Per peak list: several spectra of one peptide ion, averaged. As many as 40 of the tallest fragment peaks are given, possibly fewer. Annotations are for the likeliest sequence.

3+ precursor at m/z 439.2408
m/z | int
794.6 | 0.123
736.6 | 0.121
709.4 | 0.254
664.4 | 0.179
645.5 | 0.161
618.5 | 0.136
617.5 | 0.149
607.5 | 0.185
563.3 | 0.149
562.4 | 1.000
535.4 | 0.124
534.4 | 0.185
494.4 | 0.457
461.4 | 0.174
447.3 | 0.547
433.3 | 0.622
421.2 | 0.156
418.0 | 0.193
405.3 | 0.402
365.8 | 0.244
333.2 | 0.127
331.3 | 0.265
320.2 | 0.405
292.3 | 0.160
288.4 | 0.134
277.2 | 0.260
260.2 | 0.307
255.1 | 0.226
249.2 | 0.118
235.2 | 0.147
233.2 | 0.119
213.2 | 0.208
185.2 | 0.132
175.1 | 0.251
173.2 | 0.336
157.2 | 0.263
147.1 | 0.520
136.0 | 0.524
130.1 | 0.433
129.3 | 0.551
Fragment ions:
- y1 +K, 147.1
- y2 +L, 260.2
- y3 +A, 331.3
- y4 +Y, 494.4
- y5 +L, 607.5
- b2 +RY, 320.2
- b3 +L, 433.3
- b4 +E, 562.4
- b5 +M[+15.9949], 709.4
- a2, 292.3
- a3, 405.3
- a4, 534.4
- immonium Y, 136.0
- b4 13C, 563.3
First choice: RYLEM[+15.9949]LYALK, 99%
Calculated mass: 1314.7006 Da
Backbone bonds with an ion: 8 of 9
Protein: Sucrose synthase 2 (SUS1, P49036)
Position in protein: 788-797
Residues whose order the peaks leave open: R1-Y2

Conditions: The biological source of the sample is Zea mays. The peptide ions were fragmented by HCD. Fragment tolerance: 0.5 m/z.